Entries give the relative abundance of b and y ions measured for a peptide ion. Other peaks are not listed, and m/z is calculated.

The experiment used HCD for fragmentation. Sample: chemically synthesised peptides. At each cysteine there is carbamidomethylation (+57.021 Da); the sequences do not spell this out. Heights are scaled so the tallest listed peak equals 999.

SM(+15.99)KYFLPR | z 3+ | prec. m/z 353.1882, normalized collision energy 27
136.589; 50 [y2++] | 175.119; 240 [y1] | 193.132; 20 [y3++]
235.075; 40 [b2] | 272.172; 999 [y2] | 348.197; 30 [y5++]
363.170; 40 [b3] | 385.256; 210 [y3] | 412.245; 40 [y6++]
485.763; 30 [y7++] | 526.233; 80 [b4] | 532.324; 140 [y4]
673.301; 120 [b5] | 695.388; 110 [y5]

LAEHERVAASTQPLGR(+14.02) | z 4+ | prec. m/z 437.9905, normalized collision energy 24
185.128; 20 [b2] | 189.135; 20 [y1] | 228.650; 300 [y4++]
246.156; 180 [y2] | 359.240; 140 [y3] | 418.225; 10 [b7++]
453.743; 70 [b8++] | 456.293; 999 [y4] | 489.262; 200 [b9++]
532.778; 240 [b10++] | 583.302; 190 [b11++] | 647.331; 120 [b12++]
906.479; 20 [b8] | 977.516; 20 [b9] | 1064.548; 10 [b10]
1165.596; 20 [b11]

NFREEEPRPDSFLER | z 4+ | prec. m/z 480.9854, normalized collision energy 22
175.119; 60 [y1] | 209.126; 170 [y3++] | 262.119; 30 [b2]
274.135; 10 [b4++] | 282.661; 90 [y4++] | 304.162; 529 [y2]
326.177; 20 [y5++] | 338.656; 40 [b5++] | 372.865; 90 [y9+++]
403.177; 100 [b6++] | 417.246; 989 [y3] | 424.199; 20 [b10+++]
453.209; 40 [b11+++] | 547.262; 10 [b4] | 553.941; 380 [y13+++]
558.793; 999 [y9++] | 564.314; 90 [y4] | 602.964; 490 [y14+++]
623.315; 100 [y10++] | 635.794; 100 [b10++] | 651.346; 20 [y5]
676.305; 50 [b5] | 679.310; 609 [b11++] | 687.836; 30 [y11++]
752.357; 10 [y12++] | 752.844; 290 [b12++] | 805.348; 30 [b6]

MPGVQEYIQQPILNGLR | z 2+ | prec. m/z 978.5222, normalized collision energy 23
175.119; 70 [y1] | 345.224; 120 [y3] | 385.190; 230 [b4]
459.267; 190 [y4] | 513.249; 170 [b5] | 572.352; 70 [y5]
642.292; 320 [b6] | 782.488; 999 [y7] | 805.355; 220 [b7]
864.476; 70 [y15++] | 910.547; 440 [y8] | 913.002; 300 [y16++]
918.439; 480 [b8] | 1038.605; 559 [y9] | 1151.690; 300 [y10]
1174.556; 529 [b10] | 1314.753; 120 [y11] | 1443.795; 120 [y12]
1571.854; 90 [y13]

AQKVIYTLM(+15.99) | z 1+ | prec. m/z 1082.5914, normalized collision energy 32
166.053; 160 [y1] | 200.103; 280 [b2] | 279.137; 220 [y2]
328.198; 340 [b3] | 380.185; 100 [y3] | 427.266; 999 [b4]
540.350; 629 [b5] | 543.248; 150 [y4] | 656.332; 100 [y5]
703.414; 280 [b6] | 804.461; 210 [b7] | 883.496; 50 [y7]
917.545; 130 [b8]

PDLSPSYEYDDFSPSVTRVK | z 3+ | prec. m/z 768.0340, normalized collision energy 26
147.113; 10 [y1] | 213.087; 390 [b2] | 326.171; 250 [b3]
393.745; 280 [y7++] | 402.282; 10 [y3] | 413.203; 300 [b4]
437.261; 100 [y8++] | 503.330; 40 [y4] | 510.256; 10 [b5]
510.795; 70 [y9++] | 568.309; 50 [y10++] | 597.288; 20 [b6]
602.398; 20 [y5] | 689.430; 50 [y6] | 707.354; 30 [y12++]
760.351; 50 [b7] | 771.875; 30 [y13++] | 786.483; 410 [y7]
853.407; 50 [y14++] | 873.515; 140 [y8] | 889.394; 70 [b8]
896.923; 50 [y15++] | 945.449; 999 [y16++] | 988.965; 430 [y17++]
1020.584; 50 [y9] | 1045.507; 340 [y18++] | 1052.457; 10 [b9]
1078.495; 20 [b19++] | 1103.021; 220 [y19++] | 1135.611; 50 [y10]
1167.484; 30 [b10] | 1250.638; 30 [y11] | 1282.511; 120 [b11]
1413.701; 30 [y12] | 1429.579; 10 [b12] | 1516.611; 10 [b13]

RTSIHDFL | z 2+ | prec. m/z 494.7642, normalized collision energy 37
132.102; 40 [y1] | 279.170; 60 [y2] | 298.169; 450 [b5++]
345.188; 120 [b3] | 355.683; 939 [b6++] | 429.217; 20 [b7++]
458.272; 999 [b4] | 531.256; 10 [y4] | 595.331; 120 [b5]
710.358; 200 [b6]

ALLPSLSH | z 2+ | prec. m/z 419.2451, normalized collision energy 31
156.077; 569 [y1] | 185.128; 779 [b2] | 243.109; 579 [y2]
270.642; 509 [y5++] | 298.213; 40 [b3] | 327.184; 60 [y6++]
356.193; 140 [y3] | 443.225; 340 [y4] | 540.278; 999 [y5]
653.362; 130 [y6]